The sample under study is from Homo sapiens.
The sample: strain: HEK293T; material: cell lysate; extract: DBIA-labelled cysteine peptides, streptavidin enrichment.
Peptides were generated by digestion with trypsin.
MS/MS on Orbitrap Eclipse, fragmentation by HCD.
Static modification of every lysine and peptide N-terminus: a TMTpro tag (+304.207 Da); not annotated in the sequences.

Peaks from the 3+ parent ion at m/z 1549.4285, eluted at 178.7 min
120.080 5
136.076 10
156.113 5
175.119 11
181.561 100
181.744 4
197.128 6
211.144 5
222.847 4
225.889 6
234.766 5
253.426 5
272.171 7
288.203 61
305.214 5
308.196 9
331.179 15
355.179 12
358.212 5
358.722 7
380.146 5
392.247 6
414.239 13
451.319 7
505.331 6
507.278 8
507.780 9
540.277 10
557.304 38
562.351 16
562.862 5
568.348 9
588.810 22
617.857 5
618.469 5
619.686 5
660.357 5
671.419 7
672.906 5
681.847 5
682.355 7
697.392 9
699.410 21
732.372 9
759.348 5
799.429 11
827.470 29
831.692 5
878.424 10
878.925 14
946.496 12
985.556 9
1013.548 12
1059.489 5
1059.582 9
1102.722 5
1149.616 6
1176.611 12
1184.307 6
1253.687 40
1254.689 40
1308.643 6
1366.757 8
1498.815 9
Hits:
1) SIGHQWYWTYEYTDYGGLIFNSYMLPPLFLEPGDLR	99%
Mods: only the fixed ones
Theoretical neutral mass: 4645.2629 Da
Error: +0.2 ppm
Bonds covered: 17 of 35
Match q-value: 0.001
Source protein: Cytochrome c oxidase subunit 2 (MT-CO2, P00403)
Residues: 99-134
Stretches of unproven order: Y10-E11, Y12-L25, L30-E31, P32-D34
Matched peaks:
288.20  y2
1254.69  y11 M+1
1253.69  y11
557.30  y5
827.47  b5
588.81  b7^2+
699.41  b4
562.35  b3
878.93  b11^2+ M+1
414.24  b5^2+
1013.55  b6
946.50  y8
1176.61  b7
175.12  y1
799.43  y7
540.28  y5-17
136.08  imm. Y
878.42  b11^2+
697.39  int PPLFLE
1059.58  y9
308.20  int LPP
732.37  b9^2+
507.78  b6^2+ M+1
568.35  int PPLFL
985.56  a6
507.28  b6^2+
671.42  a4
682.36  b8^2+ M+1
392.25  b1
505.33  b2
681.85  b8^2+
358.21  int PLF
380.15  int YTD
305.21  cleaved tag
1059.49  b14-17^2+
211.14  int LP
120.08  imm. F